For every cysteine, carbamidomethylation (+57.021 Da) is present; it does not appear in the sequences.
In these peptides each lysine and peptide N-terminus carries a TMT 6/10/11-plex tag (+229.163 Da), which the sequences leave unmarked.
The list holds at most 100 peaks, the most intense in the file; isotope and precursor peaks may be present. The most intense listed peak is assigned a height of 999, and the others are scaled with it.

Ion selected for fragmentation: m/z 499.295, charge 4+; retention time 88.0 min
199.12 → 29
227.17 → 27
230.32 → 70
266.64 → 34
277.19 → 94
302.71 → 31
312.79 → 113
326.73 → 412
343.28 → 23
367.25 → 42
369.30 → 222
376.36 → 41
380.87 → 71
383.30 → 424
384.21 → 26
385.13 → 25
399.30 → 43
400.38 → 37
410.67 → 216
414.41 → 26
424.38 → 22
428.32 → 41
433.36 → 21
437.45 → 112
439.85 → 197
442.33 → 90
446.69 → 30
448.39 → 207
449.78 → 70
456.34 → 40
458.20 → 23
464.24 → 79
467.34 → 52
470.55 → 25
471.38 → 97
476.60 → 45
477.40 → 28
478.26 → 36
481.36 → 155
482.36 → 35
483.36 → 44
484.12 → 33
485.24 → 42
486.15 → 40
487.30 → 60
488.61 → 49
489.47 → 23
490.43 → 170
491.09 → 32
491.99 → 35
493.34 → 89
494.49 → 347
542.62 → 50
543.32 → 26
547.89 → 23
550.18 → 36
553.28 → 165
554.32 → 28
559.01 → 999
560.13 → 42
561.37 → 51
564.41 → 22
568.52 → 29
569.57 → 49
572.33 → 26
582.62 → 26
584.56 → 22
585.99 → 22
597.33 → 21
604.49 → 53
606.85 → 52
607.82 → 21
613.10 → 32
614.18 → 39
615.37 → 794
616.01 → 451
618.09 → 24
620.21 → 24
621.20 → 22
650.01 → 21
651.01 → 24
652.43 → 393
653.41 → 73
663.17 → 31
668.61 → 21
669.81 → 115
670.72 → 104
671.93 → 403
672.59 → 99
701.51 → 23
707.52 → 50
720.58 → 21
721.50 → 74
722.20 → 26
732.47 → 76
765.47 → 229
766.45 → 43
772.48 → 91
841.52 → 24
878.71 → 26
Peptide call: HGEVILENIRPMK, 99%
PTMs: only the fixed ones
Theoretical neutral mass: 1993.1548 Da
Explained intensity: 57%
Source protein: Nesprin-2 (SYNE2, Q8WXH0)
Organism: Homo sapiens
Residues the ladder does not order: G2-E3, I9-M12
Annotation: 277.19 b3++, 326.73 b4++, 367.25 b1+, 376.36 y1+, 383.30 b5++, 410.67 y8+++, 437.45 y5++, 439.85 b6++, 448.39 y9+++, 481.36 y10+++, 494.49 y6++, 553.28 b3+, 554.32 b3+ M+1, 559.01 y7++, 615.37 y8++, 652.43 b4+, 653.41 b4+ M+1, 671.93 y9++, 765.47 b5+, 766.45 b5+ M+1

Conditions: The material is from Homo sapiens. Digestion of the proteins employed trypsin. How were the spectra acquired? On Orbitrap Fusion Lumos, using CID. MS2 resolution: low (0.5 m/z tolerance).